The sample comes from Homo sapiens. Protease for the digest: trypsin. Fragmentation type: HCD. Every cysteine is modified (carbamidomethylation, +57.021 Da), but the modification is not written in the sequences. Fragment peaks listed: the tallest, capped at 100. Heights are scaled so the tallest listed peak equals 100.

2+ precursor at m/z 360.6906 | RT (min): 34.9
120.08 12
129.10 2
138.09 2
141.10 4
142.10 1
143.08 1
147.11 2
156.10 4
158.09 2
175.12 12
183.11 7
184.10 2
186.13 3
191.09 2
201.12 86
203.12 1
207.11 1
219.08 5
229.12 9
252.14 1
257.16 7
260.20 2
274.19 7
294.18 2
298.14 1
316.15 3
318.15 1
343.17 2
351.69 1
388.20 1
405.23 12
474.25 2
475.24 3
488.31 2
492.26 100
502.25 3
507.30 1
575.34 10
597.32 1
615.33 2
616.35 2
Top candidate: DLSMVR
Chance of being right: 0.90
Elemental formula: C29H53N9O10S | Theoretical neutral mass: 719.3636 Da | Intensity explained: 78% | Cleavages seen: 4 of 5 | Species: Homo sapiens
Marked peaks:
  158.09 y1-NH3
  175.12 y1
  191.09 internal SM-CO
  201.12 a2
  219.08 internal SM
  229.12 b2
  257.16 y2-NH3
  274.19 y2
  298.14 b3-H2O
  316.15 b3
  318.15 internal SMV
  351.69 precursor-H2O++
  388.20 y3-NH3
  405.23 y3
  474.25 y4-H2O
  475.24 y4-NH3
  492.26 y4